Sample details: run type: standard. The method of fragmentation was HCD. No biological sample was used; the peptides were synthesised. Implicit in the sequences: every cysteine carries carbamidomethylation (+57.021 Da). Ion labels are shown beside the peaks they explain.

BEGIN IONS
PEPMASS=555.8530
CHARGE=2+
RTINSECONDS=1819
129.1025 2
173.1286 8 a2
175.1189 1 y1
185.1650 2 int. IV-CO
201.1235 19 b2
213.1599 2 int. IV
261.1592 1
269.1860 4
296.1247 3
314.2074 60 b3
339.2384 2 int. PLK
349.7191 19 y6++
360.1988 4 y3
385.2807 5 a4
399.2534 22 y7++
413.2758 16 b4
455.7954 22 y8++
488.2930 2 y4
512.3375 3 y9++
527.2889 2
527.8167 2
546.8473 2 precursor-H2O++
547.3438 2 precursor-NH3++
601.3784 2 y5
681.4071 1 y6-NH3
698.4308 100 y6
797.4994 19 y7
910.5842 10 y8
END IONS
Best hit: SLIVPLKGQR
Conf.: very high
Elemental formula: C50H91N15O13
Error: -0.6 ppm
Bonds covered: 8 of 9
Precursor neutral mass: 1109.691 Da